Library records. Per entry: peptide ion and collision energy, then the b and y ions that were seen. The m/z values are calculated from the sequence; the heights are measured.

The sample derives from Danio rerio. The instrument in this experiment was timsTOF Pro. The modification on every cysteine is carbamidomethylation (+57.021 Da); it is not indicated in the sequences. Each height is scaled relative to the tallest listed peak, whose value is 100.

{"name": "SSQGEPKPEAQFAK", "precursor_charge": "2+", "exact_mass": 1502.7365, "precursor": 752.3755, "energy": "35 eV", "moz": [218.15,360.15,365.22,489.19,493.28,564.31,586.25,714.34,790.41,918.50,940.44,1011.47,1015.56,1139.53,1201.62], "height": [28,27,100,44,28,32,15,52,74,89,32,28,93,26,23], "label": ["y2","b4","y3","b5","y4","y5","b6","b7","y7","y8","b9","b10","y9","b11","y11"]}

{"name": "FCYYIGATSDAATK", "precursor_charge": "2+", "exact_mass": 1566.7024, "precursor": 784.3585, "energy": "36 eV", "moz": [248.16,308.11,319.20,390.23,471.17,505.26,592.29,634.23,693.34,747.32,764.38,821.40,934.48,976.42,1097.55,1260.61], "height": [11,100,23,40,96,6,23,46,23,18,31,53,22,6,11,7], "label": ["y2","b2","y3","y4","b3","y5","y6","b4","y7","b5","y8","y9","y10","b8","y11","y12"]}

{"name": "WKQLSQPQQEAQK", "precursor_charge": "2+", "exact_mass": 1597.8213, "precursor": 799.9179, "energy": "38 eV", "moz": [315.18,346.21,443.24,556.32,771.41,828.42,1043.51,1156.60,1253.63], "height": [86,95,22,53,76,74,40,40,100], "label": ["b2","y3","b3","b4","b6","y7","y9","y10","b10"]}

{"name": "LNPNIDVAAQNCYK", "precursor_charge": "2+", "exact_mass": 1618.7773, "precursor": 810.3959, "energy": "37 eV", "moz": [228.13,310.18,325.19,439.23,470.21,552.31,584.25,667.34,712.31,766.41,783.35,837.45,854.38,953.45,1036.54,1068.48,1181.56,1295.60,1392.66], "height": [26,54,100,45,21,48,37,20,34,26,48,16,18,49,16,8,7,48,11], "label": ["b2","y2","b3","b4","y3","b5","y4","b6","y5","b7","y6","b8","y7","y8","b10","y9","y10","y11","y12"]}

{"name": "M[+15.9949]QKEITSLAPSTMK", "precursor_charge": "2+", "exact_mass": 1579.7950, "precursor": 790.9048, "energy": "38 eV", "moz": [276.10,379.20,404.20,466.23,533.24,563.29,634.32,646.32,747.37,747.41,834.40,834.44,935.49,947.49,1018.52,1048.57,1177.61,1305.71], "height": [10,19,20,19,65,100,44,16,9,4,5,21,23,19,30,26,21,5], "label": ["b2","y3","b3","y4","b4","y5","y6","b5","b6","y7","b7","y8","y9","b8","b9","y10","y11","y12"]}

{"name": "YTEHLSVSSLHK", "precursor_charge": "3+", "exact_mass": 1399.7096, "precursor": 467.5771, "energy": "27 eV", "moz": [266.11,284.17,366.17,394.16,397.26,435.76,484.29,504.29,531.22,568.81,571.32,619.33,644.30,670.39,731.34,757.42,830.40,870.50,1007.56,1117.55], "height": [22,37,60,49,25,66,21,100,54,72,34,22,29,24,27,47,10,10,11,44], "label": ["b4++","y2","b6++","b3","y3","y8++","y4","y9++","b4","y10++","y5","y11++","b5","y6","b6","y7","b7","y8","y9","b10"]}

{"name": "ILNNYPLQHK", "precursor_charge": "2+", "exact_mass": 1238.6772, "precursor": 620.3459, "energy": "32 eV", "moz": [227.18,284.17,341.22,412.23,455.26,525.31,618.32,622.37,715.38,785.43,899.47,956.52,1013.52,1126.60], "height": [12,28,10,16,17,16,16,100,3,25,8,3,27,3], "label": ["b2","y2","b3","y3","b4","y4","b5","y5","b6","y6","y7","b8","y8","y9"]}